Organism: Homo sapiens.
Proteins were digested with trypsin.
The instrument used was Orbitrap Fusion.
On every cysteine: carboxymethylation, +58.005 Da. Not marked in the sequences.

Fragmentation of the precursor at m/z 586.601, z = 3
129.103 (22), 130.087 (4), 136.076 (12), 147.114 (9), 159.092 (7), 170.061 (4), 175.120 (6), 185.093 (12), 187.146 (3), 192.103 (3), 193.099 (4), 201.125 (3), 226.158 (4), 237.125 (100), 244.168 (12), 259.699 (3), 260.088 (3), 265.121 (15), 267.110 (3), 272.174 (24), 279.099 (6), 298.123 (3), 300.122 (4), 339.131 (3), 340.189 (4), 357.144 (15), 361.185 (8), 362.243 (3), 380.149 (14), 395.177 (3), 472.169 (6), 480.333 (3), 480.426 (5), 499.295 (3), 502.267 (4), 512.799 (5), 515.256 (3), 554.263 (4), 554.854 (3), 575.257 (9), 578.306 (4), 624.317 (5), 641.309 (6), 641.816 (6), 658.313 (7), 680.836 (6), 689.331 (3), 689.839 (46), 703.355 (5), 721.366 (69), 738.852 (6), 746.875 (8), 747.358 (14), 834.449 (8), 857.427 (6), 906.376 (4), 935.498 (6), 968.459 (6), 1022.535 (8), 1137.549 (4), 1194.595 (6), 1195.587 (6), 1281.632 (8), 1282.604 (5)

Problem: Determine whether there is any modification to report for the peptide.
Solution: The answer is no.

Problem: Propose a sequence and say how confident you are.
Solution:
1. TYDPSGDSTLPTCSKK 99%

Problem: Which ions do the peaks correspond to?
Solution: y(1) at 147.114; y(3) at 362.243; y(5) at 624.317; y(6) at 721.366; y(6)²⁺ at 361.185; y(7) at 834.449; y(8) at 935.498; y(9) at 1022.535; y(10) at 1137.549; y(11) at 1194.595; y(12) at 1281.632; y(12)²⁺ at 641.309; y(13)²⁺ at 689.839; y(14)²⁺ at 747.358; b(2) at 265.121; b(3) at 380.149; y(1)-H2O at 129.103; y(1)-NH3 at 130.087; y(6)-H2O at 703.355; y(13)-H2O²⁺ at 680.836; a(2) at 237.125; internal PS at 185.093; internal YD at 279.099; internal DPS at 300.122; internal DPSG at 357.144; internal PTCSK at 575.257; immonium Y at 136.076; y(12)²⁺ isotope at 641.816